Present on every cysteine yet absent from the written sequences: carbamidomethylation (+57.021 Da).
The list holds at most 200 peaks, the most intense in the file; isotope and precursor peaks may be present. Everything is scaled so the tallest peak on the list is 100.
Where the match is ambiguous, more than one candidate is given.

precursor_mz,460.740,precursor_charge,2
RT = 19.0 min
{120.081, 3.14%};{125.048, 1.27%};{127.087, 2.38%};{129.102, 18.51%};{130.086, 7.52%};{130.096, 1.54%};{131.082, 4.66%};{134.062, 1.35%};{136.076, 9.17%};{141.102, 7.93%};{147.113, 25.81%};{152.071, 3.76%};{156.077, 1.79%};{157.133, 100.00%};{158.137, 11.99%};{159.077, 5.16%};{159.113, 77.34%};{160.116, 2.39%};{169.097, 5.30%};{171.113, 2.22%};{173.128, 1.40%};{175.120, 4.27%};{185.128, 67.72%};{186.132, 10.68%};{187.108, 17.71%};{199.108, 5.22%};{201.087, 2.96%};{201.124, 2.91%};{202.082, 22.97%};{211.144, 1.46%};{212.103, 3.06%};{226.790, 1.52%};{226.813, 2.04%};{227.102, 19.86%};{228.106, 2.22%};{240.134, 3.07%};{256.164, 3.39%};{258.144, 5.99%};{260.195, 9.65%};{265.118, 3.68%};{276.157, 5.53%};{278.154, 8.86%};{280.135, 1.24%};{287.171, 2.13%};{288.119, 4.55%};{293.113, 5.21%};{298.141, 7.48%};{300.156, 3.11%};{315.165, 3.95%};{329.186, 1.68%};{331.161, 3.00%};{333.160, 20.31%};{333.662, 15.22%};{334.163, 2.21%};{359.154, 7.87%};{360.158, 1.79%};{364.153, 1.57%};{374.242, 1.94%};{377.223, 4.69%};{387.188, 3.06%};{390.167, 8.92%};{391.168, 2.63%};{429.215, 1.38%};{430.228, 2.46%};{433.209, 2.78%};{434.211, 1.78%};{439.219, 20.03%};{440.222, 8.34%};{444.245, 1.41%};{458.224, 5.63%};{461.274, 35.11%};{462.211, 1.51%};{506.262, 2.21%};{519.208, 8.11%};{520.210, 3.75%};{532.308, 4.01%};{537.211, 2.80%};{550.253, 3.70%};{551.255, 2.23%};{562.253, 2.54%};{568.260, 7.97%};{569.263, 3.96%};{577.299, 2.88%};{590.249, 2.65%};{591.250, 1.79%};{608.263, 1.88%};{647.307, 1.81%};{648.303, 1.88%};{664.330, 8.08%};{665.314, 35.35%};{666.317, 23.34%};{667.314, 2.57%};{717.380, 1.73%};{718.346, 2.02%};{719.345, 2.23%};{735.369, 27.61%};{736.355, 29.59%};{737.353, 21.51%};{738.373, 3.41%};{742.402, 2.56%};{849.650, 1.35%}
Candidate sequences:
#1 ALAPEYEK, probability 0.99
Modifications: none
Elemental formula: C42H65N9O14
Monoisotopic mass: 919.4651 Da
Matched intensity: 61%
Bond coverage: 6 of 7
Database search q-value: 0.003
Order not shown by the fragments: A1-L2
Annotated peaks: 129.102: y1-H2O, 130.086: y1-NH3, 136.076: Y immonium, 141.102: int. AP-CO, 147.113: y1, 157.133: a2, 158.137: a2 13C, 169.097: int. AP, 185.128: b2, 186.132: b2 13C, 199.108: int. PE-CO, 227.102: int. PE, 228.106: int. PE 13C, 256.164: b3, 258.144: y2-H2O, 265.118: int. EY-CO, 276.157: y2, 293.113: int. EY, 298.141: int. APE, 333.160: y5²⁺, 333.662: y5²⁺ 13C, 334.163: y5²⁺ 13C2, 390.167: int. PEY, 391.168: int. PEY 13C, 439.219: y3, 440.222: y3 13C, 519.208: int. PEYE, 520.210: int. PEYE 13C, 550.253: y4-H2O, 551.255: y4-H2O 13C, 568.260: y4, 569.263: y4 13C, 647.307: y5-H2O, 665.314: y5, 666.317: y5 13C, 718.346: y6-H2O, 736.355: y6, 737.353: y6 13C

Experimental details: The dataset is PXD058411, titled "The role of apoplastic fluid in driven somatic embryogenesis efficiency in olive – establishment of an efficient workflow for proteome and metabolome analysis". Taxon: Olea europaea subsp. europaea. The study develops a workflow to analyse proteins and metabolites secreted by olive embryogenic cultures into their liquid conditioned medium, to explore factors affecting somatic embryogenesis competence. Secreted proteins were concentrated by lyophilization, precipitated, and identified by LC-MS/MS, while metabolites were profiled by NMR against fresh control medium. Sample conditions: strain: cultivar Galega vulgar, embryogenic line; material: conditioned culture medium (secretome). Protease used: trypsin. Data acquired on Orbitrap Exploris 240.